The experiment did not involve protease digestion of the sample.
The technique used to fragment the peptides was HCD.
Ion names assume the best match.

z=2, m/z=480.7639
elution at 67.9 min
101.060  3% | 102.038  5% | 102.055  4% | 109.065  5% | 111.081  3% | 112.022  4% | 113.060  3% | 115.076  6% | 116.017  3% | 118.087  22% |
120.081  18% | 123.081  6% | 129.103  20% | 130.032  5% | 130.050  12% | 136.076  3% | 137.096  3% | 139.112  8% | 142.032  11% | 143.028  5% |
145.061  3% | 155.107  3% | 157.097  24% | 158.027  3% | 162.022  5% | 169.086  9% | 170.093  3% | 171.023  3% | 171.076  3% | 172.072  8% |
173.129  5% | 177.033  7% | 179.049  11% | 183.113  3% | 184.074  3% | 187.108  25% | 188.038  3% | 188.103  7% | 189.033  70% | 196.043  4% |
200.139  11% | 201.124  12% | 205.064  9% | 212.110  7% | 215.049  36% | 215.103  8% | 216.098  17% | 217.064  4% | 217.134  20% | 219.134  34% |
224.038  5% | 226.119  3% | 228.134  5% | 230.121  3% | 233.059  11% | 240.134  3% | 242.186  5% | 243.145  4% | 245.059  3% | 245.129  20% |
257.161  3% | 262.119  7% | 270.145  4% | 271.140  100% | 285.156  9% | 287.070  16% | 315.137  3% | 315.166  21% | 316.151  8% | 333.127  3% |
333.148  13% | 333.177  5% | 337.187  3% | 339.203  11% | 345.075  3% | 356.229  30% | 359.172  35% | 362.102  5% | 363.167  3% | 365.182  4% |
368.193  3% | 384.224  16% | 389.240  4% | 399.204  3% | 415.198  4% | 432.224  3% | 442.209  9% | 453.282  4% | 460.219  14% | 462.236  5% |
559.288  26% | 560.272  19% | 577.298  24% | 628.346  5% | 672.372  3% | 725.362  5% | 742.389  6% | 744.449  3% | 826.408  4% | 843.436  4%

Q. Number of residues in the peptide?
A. Peptide length = 9 residues.

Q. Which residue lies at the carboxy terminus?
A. V, that is, valine.

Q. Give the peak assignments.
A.
* 118.087 = y1
* 120.081 = immonium F
* 129.103 = a2
* 157.097 = b2
* 201.124 = y2-H2O
* 219.134 = y2
* 243.145 = a3
* 271.140 = b3
* 285.156 = internal GNL
* 315.166 = y3-H2O
* 316.151 = y3-NH3
* 333.177 = y3
* 356.229 = a4
* 359.172 = internal PFN
* 363.167 = internal FNT
* 384.224 = b4
* 460.219 = internal PFNT
* 462.236 = y4-H2O
* 559.288 = y5-H2O
* 560.272 = y5-NH3
* 577.298 = y5
* 628.346 = b6
* 672.372 = y6-H2O
* 725.362 = b7-NH3
* 742.389 = b7
* 826.408 = b8-NH3
* 843.436 = b8

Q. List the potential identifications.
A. VGNLPFNTV [very strong]